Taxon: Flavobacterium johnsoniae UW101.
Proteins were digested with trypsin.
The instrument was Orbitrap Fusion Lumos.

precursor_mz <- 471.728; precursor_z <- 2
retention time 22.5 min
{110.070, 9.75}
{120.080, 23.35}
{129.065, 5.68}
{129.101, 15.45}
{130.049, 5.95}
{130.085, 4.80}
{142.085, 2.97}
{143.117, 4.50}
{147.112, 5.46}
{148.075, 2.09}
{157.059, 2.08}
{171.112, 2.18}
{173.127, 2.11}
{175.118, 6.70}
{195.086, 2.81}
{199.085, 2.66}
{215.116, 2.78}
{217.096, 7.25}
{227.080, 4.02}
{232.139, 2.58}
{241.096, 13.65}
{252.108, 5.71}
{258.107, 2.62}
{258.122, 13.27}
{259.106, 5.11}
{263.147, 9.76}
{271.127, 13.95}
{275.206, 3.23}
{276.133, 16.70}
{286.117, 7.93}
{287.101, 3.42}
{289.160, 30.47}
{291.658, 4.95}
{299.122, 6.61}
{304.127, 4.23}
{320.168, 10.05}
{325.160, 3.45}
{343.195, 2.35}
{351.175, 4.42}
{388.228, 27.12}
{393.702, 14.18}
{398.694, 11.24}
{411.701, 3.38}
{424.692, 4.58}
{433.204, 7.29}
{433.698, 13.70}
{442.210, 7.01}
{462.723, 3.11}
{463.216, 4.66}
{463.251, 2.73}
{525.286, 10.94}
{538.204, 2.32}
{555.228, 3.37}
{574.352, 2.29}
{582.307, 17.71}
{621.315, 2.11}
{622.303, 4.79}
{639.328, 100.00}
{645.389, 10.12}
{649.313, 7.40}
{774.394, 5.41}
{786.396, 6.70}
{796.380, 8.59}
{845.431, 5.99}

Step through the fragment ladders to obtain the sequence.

For the precursor at m/z 471.728 in charge state 2+, the neutral mass is 941.441 Da.

y series, C-terminal end first, starting from the mass of water plus a proton (19.018):
y1 175.118: +156.100 = R
y2 232.139: +57.021 = G
y3 289.160: +57.021 = G
y4 388.228: +99.068 = V
y5 525.286: +137.058 = H
y6 582.307: +57.021 = G
y7 639.328: +57.021 = G
y8 786.396: +147.068 = F
The last y ion falls 156.05 short of MH+, which corresponds to N with the terminal +42.01

From the N-terminus, the b series, with one proton (1.007) as its origin:
b1 157.059: +156.052 = N with the terminal +42.01
b2 304.127: +147.068 = F
b ion 555.228: +251.101 = a gap that could be H + N

The spectrum matches [+42.0106]-NFGGHVGGR, whose calculated mass is 941.447 Da.

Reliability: highly likely, 85%
Peak assignments: 175.118 [y1] | 232.139 [y2] | 289.160 [y3] | 388.228 [y4] | 525.286 [y5] | 263.147 [y5++] | 582.307 [y6] | 291.658 [y6++] | 639.328 [y7] | 320.168 [y7++] | 786.396 [y8] | 393.702 [y8++] | 157.059 [b1] | 304.127 [b2] | 555.228 [b5] | 622.303 [y7-NH3] | 286.117 [b2-H2O] | 287.101 [b2-NH3] | 538.204 [b5-NH3] | 129.065 [a1] | 276.133 [a2] | 462.723 [prec-H2O++] | 463.216 [prec-NH3++] | 195.086 [internal GH] | 252.108 [internal GGH] | 351.175 [internal GGHV] | 110.070 [Imm-H] | 120.080 [Imm-F]